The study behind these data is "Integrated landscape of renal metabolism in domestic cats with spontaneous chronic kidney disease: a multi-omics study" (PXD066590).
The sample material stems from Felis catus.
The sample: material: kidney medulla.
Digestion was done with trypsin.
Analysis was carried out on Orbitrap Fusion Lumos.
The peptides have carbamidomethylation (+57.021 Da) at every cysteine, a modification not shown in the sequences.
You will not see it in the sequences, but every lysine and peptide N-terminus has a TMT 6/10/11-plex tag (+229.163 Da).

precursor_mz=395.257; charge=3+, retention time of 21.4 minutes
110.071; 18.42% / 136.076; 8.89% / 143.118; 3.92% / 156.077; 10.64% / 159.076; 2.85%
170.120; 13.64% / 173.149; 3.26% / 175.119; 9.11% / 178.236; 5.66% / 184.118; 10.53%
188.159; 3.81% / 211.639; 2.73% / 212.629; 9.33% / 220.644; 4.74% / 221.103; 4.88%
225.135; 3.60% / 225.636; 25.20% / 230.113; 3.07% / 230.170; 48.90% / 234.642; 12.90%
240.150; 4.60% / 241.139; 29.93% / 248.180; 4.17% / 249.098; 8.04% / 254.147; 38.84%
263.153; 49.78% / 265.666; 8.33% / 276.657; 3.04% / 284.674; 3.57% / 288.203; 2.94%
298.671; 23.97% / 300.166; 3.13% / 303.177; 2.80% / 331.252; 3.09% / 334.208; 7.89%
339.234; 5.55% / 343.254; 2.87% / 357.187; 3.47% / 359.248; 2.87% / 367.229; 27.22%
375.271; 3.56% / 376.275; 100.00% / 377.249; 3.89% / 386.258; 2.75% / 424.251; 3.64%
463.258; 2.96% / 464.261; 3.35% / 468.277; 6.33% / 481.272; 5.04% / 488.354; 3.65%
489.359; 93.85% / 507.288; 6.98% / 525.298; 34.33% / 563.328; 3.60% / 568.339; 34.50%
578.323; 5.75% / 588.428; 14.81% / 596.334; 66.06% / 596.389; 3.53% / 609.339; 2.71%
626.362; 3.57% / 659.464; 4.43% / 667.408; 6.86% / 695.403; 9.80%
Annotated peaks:
y1	376.275
y2	489.359
y3	588.428
y4	659.464
b1	367.229
b1++	184.118
b2	468.277
b2++	234.642
b3	525.298
b3++	263.153
b4	596.334
b4++	298.671
b5	695.403
y1-NH3	359.248
b2-H2O++	225.636
b3-H2O	507.288
b3-H2O++	254.147
b4-H2O	578.323
a1	339.234
a4	568.339
a5	667.408
internal-TG	159.076
internal-TGA	230.113
imm(H)	110.071
cleaved tag	230.170
Suggested sequence: HTGAVLK
How sure: near certain, 99%
Molecular formula: C48[13C]8H96N12[15N]2O13
Share of listed intensity explained: 75%
Backbone bonds with an ion: 6 of 6
From protein: Dolichyl-diphosphooligosaccharide--protein glycosyltransferase subunit 1 (RPN1, A0ABI7X044)
Location: 252-258
Observed mass: 1182.749 Da
Residues the ladder does not order: none